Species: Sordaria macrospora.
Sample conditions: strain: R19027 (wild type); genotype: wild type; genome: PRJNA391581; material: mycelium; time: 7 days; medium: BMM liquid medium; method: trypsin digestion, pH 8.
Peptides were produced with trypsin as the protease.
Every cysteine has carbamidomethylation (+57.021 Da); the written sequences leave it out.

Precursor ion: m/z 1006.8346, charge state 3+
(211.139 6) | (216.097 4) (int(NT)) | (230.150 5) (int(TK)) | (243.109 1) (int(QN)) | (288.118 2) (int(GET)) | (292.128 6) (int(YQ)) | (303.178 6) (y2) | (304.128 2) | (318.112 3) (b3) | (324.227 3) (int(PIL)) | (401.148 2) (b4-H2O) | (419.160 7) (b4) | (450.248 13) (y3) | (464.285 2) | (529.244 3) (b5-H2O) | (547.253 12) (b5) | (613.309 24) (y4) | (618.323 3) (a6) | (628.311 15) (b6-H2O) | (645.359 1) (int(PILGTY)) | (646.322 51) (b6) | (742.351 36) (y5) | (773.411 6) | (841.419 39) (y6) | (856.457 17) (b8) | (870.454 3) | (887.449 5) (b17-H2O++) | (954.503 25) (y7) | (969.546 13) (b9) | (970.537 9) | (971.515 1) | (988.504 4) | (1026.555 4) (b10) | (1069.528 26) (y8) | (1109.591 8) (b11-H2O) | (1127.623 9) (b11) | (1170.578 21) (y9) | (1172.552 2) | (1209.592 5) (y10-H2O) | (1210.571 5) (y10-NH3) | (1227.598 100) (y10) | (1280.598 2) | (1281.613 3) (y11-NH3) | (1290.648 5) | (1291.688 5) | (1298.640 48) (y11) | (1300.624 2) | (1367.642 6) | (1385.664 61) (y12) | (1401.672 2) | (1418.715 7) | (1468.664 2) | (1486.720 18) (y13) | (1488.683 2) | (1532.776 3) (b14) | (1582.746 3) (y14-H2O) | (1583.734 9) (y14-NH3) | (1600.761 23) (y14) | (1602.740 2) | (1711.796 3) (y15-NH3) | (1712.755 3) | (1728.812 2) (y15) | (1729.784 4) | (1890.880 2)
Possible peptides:
1. MGETKVPILGTYQNTSAGTDIVEYFQR	high, 99%
Molecular formula: C133H208N34O44S
Calculated monoisotopic mass: 3017.4804 Da
Intensity explained: 89%
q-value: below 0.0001
Protein: Rho-GTPase-activating protein 8 (SMACR_06590, A0A8S9A0T3)
Organism: Sordaria macrospora
Order not fixed by the main ion series: M1-E3, P7-I8, Q26-R27